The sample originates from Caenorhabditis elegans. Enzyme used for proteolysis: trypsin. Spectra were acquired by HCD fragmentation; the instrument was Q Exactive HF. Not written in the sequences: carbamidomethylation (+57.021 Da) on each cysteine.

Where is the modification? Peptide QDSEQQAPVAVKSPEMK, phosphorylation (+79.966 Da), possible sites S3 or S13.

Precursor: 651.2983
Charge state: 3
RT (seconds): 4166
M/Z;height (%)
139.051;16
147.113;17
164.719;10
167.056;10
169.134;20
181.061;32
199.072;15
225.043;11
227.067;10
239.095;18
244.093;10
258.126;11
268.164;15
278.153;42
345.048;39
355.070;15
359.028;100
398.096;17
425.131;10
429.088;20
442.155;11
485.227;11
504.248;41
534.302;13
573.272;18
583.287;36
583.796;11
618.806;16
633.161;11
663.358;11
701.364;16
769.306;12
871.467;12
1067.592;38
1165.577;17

S13, not S3, is consistent with y10++ at 583.287, y11++ at 618.806 and y10+ at 1165.577. QDSEQQAPVAVKS[Phospho]PEMK, with S13 as the site.

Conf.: 0.99
Annotation: y1+ 147.113, y2+ 278.153, y4+ 504.248, y8++ 485.227, y10+ 1165.577, y10++ 583.287, y11++ 618.806, b2+ 244.093, y5-H3PO4+ 573.272, y6-H3PO4+ 701.364, y8-H3PO4+ 871.467, y10-H3PO4+ 1067.592, y10-H3PO4++ 534.302, b2-NH3+ 227.067, b4-H2O+ 442.155, b7-H2O+ 769.306, int APV 268.164